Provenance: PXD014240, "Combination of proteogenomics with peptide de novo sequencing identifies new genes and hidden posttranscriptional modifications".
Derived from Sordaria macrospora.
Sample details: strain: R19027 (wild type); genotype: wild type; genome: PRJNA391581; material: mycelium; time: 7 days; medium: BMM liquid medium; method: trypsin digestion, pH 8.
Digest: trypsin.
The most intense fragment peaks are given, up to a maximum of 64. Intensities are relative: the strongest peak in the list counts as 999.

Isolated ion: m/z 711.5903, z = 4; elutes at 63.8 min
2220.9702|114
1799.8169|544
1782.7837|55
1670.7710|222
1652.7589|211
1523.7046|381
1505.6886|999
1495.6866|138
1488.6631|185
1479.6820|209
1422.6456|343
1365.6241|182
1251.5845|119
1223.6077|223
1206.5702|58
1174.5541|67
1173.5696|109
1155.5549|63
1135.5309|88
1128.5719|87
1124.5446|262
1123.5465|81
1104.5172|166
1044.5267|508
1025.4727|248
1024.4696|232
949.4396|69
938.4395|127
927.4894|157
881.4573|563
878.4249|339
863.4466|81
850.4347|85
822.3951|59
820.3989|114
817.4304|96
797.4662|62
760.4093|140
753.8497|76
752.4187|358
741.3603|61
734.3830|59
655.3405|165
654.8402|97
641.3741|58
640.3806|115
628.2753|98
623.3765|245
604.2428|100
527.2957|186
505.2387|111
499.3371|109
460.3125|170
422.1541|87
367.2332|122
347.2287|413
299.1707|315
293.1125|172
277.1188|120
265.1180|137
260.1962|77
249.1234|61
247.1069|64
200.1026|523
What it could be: {"LSFHQQHPEFNGTFEYEEYISLK": "99%"}
Elemental formula: C132H183N31O40; Cleavages seen: 15 of 22; Measured neutral mass: 2842.332 Da
Peak assignments:
int. TF: 249.1234
y2: 260.1962
int. EY-CO: 265.1180
int. EF: 277.1188
int. EY: 293.1125
y3: 347.2287
int. EYE: 422.1541
y4: 460.3125
y5: 623.3765
b6: 741.3603
y6: 752.4187
b13-NH3²⁺: 753.8497
a7: 850.4347
y7-H2O: 863.4466
b7: 878.4249
y7: 881.4573
y8: 1044.5267
b9: 1104.5172
y9-H2O: 1155.5549
y9: 1173.5696
b10: 1251.5845
b11: 1365.6241
b12: 1422.6456
b13-H2O: 1505.6886
b13: 1523.7046
b14-H2O: 1652.7589
b14: 1670.7710
b15-NH3: 1782.7837
b15: 1799.8169
b18: 2220.9702